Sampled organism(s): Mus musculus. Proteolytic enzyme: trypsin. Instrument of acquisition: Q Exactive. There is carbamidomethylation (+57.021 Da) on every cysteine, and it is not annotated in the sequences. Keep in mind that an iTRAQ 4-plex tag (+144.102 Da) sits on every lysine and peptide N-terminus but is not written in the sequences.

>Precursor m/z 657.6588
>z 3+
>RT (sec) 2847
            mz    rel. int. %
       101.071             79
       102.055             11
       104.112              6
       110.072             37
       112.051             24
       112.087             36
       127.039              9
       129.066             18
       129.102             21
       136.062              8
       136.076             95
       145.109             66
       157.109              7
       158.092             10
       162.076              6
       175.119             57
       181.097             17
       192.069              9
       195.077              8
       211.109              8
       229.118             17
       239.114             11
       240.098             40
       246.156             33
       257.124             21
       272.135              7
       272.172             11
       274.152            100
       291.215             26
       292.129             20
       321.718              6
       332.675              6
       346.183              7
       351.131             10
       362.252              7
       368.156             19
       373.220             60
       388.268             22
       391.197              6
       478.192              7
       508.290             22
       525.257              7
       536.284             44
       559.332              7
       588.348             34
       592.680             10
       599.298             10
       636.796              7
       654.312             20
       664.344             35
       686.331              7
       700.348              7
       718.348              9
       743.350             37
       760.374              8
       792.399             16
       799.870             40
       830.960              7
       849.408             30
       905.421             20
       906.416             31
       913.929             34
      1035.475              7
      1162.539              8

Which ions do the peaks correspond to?
y1 +R = 175.119, y3 +GN = 346.183, y8 = 760.374, y12^2 = 654.312, y13^2 +Q = 718.348, y14^2 +Y = 799.870, y15^2 +V = 849.408, b1 +E = 274.152, b2 +V = 373.220, b3 +Y = 536.284, b4 +Q = 664.344, b5 +Q = 792.399, y1-H2O = 157.109, y1-NH3 = 158.092, y2-NH3 = 272.135, y6-NH3 = 599.298, y7-NH3 = 686.331, y8-NH3 = 743.350, y9-NH3 = 906.416, y11-NH3 = 1162.539, a1 = 246.156, a3 = 508.290, int. QQ = 257.124, int. YQ = 292.129, int. VYQ = 391.197, immonium Q = 101.071, immonium E = 102.055, immonium R-NH3 = 112.087, immonium Y = 136.076, cleaved tag = 145.109

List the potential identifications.
EVYQQQQYGSGGRGNR, probability 99%

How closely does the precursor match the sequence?
The calculated value is m/z 657.6565, and the resulting error is +3.5 ppm.

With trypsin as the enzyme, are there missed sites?
Cleavage did not occur after R13; the total is 1.